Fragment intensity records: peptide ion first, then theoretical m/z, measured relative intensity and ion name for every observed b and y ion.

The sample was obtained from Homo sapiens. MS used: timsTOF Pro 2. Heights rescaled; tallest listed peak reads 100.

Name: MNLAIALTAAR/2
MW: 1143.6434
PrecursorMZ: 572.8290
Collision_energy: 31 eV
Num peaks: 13
246.091 33 b2+
317.193 73 y3+
359.175 55 b3+
418.241 34 y4+
430.212 25 b4+
531.325 14 y5+
543.296 27 b5+
602.362 100 y6+
614.333 43 b6+
715.446 51 y7+
786.483 55 y8+
899.567 31 y9+
1013.610 15 y10+

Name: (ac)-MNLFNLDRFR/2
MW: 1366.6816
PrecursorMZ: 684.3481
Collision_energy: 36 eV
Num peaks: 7
174.058 60 b1+
322.187 44 y2+
401.185 76 b3+
478.288 82 y3+
548.254 20 b4+
593.315 60 y4+
820.442 100 y6+

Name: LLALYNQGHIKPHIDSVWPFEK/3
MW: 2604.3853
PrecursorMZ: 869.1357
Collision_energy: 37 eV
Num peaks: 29
227.175 35 b2+
276.155 41 y2+
298.213 40 b3+
423.224 35 y3+
504.245 36 y8++
520.277 71 y4+
574.360 79 b5+
626.364 33 b11++
677.843 89 y11++
688.403 17 b6+
706.356 84 y5+
743.420 16 b13++
799.962 76 b14++
816.461 49 b7+
866.962 65 y14++
892.456 43 y7+
895.473 75 y15++
1007.483 83 y8+
1016.524 32 y17++
1043.565 17 b18++
1092.092 90 b19++
1098.055 100 y18++
1120.567 49 y9+
1154.597 57 y19++
1190.116 89 y20++
1230.147 92 b21++
1246.658 94 y21++
1354.679 35 y11+
1595.858 19 y13+

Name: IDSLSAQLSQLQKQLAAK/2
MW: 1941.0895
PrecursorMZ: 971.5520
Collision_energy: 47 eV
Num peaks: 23
229.118 37 b2+
289.187 34 y3+
316.150 15 b3+
402.271 16 y4+
429.234 46 b4+
516.266 37 b5+
530.330 15 y5+
587.304 34 b6+
658.425 65 y6+
715.362 49 b7+
786.483 81 y7+
828.446 59 b8+
899.567 38 y8+
1027.626 41 y9+
1043.537 16 b10+
1114.658 100 y10+
1156.621 15 b11+
1227.742 40 y11+
1284.679 38 b12+
1355.801 38 y12+
1426.838 18 y13+
1540.833 19 b14+
1653.917 66 b15+